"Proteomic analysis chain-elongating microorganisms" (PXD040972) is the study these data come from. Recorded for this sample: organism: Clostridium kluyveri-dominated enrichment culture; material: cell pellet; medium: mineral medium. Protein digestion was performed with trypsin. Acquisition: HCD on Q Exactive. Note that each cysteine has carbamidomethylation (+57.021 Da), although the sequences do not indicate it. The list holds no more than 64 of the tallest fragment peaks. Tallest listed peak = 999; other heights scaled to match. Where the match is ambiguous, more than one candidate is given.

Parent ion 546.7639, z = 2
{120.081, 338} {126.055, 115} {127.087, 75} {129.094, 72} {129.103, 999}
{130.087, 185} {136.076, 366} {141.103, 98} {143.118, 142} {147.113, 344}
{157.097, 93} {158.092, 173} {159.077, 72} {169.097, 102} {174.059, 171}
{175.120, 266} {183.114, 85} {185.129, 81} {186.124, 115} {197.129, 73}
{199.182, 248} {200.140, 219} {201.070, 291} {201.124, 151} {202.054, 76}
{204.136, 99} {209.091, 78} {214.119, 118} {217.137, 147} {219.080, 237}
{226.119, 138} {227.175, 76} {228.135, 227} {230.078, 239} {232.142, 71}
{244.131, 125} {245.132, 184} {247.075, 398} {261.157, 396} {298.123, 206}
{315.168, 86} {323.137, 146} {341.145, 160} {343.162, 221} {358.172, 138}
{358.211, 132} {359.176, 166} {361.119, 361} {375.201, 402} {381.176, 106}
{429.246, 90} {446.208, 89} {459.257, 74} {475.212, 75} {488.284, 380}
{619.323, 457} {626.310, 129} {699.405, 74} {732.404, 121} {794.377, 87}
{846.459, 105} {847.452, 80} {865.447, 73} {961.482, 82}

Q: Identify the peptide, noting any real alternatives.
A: MDNLMLNNK
ID confidence: very strong, 99%

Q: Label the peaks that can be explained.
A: 147.113 = y(1), 261.157 = y(2), 375.201 = y(3), 488.284 = y(4), 619.323 = y(5), 732.404 = y(6), 846.459 = y(7), 961.482 = y(8), 247.075 = b(2), 361.119 = b(3), 129.103 = y(1)-18, 130.087 = y(1)-17, 244.131 = y(2)-17, 358.172 = y(3)-17, 219.080 = a(2), 343.162 = internal DNL, 359.176 = internal NLM

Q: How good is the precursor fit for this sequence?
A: Error in ppm: +2.6 (calculated m/z 546.7625).

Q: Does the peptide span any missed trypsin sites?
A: It has none.

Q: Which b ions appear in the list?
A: b2 and b3.

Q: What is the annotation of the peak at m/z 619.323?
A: At m/z 619.323: y(5), corresponding to the last 5 residues (MLNNK), charge 1+.